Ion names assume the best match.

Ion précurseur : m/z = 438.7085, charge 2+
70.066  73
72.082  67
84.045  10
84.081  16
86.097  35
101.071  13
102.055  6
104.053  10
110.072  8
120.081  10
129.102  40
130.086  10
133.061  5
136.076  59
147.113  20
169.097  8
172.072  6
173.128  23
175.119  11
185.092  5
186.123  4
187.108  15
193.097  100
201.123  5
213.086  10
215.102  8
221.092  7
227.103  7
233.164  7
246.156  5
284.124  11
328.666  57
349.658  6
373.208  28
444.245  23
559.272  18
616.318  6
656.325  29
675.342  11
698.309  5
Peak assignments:
| m/z | ion |
|---|---|
| 70.066 | imm P |
| 84.045 | imm E-H2O |
| 84.081 | imm K-NH3 |
| 102.055 | imm E |
| 129.102 | y1-H2O |
| 130.086 | y1-NH3 |
| 136.076 | imm Y |
| 147.113 | y1 |
| 169.097 | int AP |
| 185.092 | int PD-CO |
| 193.097 | a2 |
| 213.086 | int PD |
| 221.092 | b2 |
| 227.103 | int PE |
| 284.124 | int PDA |
| 328.666 | y6²⁺ |
| 373.208 | y3 |
| 444.245 | y4 |
| 559.272 | y5 |
| 656.325 | y6 |
Peptide call: GYPDAPEK (very strong)
Modifications: none; Formula: C39H57N9O14; Error: -0.1 ppm; Share of listed intensity explained: 68%; Protein match: Phosphoribosylamine--glycine ligase (purD, Q1D896); Position in protein: 335-342; Taxon: Myxococcus xanthus; Precursor neutral mass: 875.402 Da

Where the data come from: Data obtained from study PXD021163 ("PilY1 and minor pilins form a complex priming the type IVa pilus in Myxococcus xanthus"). Taxonomy: Myxococcus xanthus DK 1622. Experimental condition: strain: DK1622 derivative. Enzymatic digestion was performed using trypsin. Data acquired on Q Exactive.